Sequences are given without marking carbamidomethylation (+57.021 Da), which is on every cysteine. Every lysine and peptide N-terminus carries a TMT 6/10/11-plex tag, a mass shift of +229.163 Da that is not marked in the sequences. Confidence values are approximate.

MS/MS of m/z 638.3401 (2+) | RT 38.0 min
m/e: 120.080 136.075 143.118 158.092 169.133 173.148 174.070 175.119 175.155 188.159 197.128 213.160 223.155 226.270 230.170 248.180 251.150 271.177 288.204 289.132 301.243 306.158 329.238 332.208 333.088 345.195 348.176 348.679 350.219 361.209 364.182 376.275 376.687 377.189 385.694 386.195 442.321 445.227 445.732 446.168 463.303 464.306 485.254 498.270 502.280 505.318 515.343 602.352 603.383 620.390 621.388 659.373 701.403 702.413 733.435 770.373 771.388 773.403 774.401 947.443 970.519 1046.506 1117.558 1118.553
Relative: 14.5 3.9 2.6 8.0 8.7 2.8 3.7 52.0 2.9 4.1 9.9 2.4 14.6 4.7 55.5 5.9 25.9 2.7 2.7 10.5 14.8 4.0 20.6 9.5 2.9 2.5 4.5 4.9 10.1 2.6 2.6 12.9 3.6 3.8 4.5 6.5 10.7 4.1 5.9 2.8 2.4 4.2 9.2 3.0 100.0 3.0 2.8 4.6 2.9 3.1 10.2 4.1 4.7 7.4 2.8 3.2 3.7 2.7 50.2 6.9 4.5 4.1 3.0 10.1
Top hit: VLCGDPVMR
Match confidence: 99%
Could also be: nothing close
Molecular formula: C51[13C]4H95N14[15N]O15S2 | Explained intensity: 61% | Backbone bonds with an ion: 7 of 8 | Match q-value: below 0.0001 | Protein: Rotatin (RTTN, Q86VV8) | Protein positions: 906-914 | Species: Homo sapiens | Measured neutral mass: 1274.666 Da | Residues the ladder does not order: P6-V7
Matched peaks: 158.09 y1-NH3 | 169.13 internal PV-CO | 175.12 y1 | 197.13 internal PV | 230.17 tag ion | 289.13 y2-NH3 | 301.24 a1 | 306.16 y2 | 329.24 b1 | 333.09 internal CGD | 442.32 b2 | 446.17 internal LCGD | 485.25 y4-NH3 | 502.28 y4 | 602.35 b3 | 659.37 b4 | 774.40 b5 | 947.44 y8 | 970.52 b7

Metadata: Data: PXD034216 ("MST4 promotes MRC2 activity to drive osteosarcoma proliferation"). Source organism: Homo sapiens. The sample: strain: SaOS-2; material: osteosarcoma cells; tmt mix: MST4 overexpression and empty vector control, three replicates each. The digesting enzyme was trypsin. The spectra come from Orbitrap Fusion, and fragmentation was by HCD.